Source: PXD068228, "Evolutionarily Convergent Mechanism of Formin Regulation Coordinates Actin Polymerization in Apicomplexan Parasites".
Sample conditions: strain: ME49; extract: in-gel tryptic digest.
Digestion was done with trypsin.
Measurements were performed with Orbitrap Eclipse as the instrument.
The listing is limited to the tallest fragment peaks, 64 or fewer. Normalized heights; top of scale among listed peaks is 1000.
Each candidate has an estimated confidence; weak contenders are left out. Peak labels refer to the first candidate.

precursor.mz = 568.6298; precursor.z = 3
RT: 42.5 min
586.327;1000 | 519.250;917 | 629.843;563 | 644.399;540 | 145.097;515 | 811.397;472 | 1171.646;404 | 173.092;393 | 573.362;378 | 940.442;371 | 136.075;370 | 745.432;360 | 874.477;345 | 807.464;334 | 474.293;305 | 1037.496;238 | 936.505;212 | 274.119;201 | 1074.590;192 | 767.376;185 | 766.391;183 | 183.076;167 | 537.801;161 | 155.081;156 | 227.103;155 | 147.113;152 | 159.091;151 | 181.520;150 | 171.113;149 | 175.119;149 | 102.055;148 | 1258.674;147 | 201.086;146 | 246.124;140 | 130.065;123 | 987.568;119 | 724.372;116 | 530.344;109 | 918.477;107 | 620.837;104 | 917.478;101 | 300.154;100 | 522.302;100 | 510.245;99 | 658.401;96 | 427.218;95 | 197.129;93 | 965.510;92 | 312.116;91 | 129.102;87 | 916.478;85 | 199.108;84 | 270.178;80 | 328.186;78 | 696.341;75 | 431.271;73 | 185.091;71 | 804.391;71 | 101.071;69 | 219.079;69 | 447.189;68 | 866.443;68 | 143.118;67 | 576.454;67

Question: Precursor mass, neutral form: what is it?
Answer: The calculation (m/z − 1.00728) × 3 returns 1702.868 Da.

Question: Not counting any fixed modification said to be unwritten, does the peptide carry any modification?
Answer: No modification to report.

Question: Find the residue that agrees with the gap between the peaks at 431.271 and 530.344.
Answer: Here the gap is 99.073, a match for valine (V) with its residue mass of 99.068.

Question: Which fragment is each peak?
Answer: imm(Q) (101.07); imm(E) (102.06); a2 (145.10); b2-18 (155.08); imm(W) (159.09); b2 (173.09); y1 (175.12); int. PSLE (427.22); y3 (431.27); y4 (530.34); y9(2+) (537.80); y10(2+) (586.33); y11-18(2+) (620.84); y11(2+) (629.84); y5 (658.40); y6 (745.43); y13(2+) (766.39); y7 (874.48); y8 (987.57); y9 (1074.59); y10 (1171.65); y11 (1258.67)

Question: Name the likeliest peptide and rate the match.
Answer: TASWSPSLESQVQKR (confident)
Probably mixed in: EAEYAVEVVK, charge 2, m/z 568.80; its peaks: y1 (147.11); b2 (201.09); y4 (474.29); y5 (573.36); y6 (644.40); y7 (807.46); y8 (936.51)